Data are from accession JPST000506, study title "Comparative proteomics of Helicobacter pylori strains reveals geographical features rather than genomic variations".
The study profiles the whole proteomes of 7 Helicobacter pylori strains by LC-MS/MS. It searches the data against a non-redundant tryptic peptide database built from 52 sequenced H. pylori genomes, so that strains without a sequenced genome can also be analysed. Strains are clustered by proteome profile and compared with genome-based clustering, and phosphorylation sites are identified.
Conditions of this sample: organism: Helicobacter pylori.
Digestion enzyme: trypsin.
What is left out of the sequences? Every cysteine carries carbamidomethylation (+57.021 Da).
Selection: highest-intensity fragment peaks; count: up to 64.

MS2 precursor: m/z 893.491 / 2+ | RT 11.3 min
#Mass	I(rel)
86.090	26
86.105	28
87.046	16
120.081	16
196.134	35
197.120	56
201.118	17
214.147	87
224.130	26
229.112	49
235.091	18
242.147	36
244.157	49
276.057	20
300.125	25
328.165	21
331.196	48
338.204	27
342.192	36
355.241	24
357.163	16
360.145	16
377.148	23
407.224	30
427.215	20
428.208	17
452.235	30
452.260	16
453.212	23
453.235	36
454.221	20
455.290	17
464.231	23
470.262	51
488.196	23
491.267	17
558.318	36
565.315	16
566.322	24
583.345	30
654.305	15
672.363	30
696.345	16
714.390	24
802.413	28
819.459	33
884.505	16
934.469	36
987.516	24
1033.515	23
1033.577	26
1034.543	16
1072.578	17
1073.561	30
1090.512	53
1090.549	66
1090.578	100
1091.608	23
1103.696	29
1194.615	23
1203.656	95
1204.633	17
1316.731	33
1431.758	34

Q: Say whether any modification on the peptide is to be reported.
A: The answer is no.

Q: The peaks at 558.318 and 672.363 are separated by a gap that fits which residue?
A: The two peaks differ by 114.045; this matches asparagine (N), residue mass 114.043.

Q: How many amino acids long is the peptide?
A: Residues: 16.

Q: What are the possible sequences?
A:
1) QILDLIGVDFNLNSPK (secure)

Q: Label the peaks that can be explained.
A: immonium F at 120.081, b2 at 242.147, y3 at 331.196, b3-NH3 at 338.204, b3 at 355.241, internal-DFN at 377.148, y4-NH3 at 428.208, b4-NH3 at 453.235, b4 at 470.262, y5 at 558.318, b5-NH3 at 566.322, b5 at 583.345, y6 at 672.363, y7-NH3 at 802.413, y8 at 934.469, y9 at 1033.515, y10 at 1090.549, y11 at 1203.656, y12 at 1316.731, y13 at 1431.758

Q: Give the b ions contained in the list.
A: b2, b3, b4 and b5.